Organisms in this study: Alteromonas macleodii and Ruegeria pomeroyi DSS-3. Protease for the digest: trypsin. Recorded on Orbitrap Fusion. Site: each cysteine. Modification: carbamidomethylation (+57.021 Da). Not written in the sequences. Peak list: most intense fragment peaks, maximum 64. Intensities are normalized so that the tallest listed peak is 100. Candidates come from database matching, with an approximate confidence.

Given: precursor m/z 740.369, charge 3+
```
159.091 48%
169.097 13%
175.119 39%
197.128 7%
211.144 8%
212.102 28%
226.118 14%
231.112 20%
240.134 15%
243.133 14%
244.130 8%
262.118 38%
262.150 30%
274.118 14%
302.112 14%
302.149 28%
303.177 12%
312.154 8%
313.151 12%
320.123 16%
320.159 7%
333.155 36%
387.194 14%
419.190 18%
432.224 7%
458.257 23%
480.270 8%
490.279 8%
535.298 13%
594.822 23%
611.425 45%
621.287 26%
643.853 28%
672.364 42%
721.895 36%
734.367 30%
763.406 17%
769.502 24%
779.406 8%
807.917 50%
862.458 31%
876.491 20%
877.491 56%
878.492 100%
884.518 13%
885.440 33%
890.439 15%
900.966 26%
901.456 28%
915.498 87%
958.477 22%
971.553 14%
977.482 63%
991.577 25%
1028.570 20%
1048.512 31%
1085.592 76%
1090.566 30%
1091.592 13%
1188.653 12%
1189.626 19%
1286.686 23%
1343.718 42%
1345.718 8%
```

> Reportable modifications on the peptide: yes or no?
Modifications to report: none.

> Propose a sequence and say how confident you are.
VGFDWGDVGPVLDKITEESR
Confidence in the match: 99%

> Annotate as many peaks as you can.
977.482 y8, 807.917 y15++, 159.091 imm(W), 1343.718 y12, 672.364 y12++, 175.119 y1, 721.895 y13++, 862.458 y7, 1090.566 y9, 734.367 y6, 262.150 y2, 643.853 y11++, 900.966 y16++, 621.287 y5, 458.257 internal DKIT, 1286.686 y11, 958.477 y17++, 1189.626 y10, 419.190 b4, 320.123 internal GFD, 779.406 y14++
Likely interfering peptide: FNAVMAGLAASVGGSDSAPLLLR [z=3] - 262.118 b2, 333.155 b3, 432.224 b4, 611.425 y5, 884.518 y8, 971.553 y9, 1028.570 y10, 1085.592 y11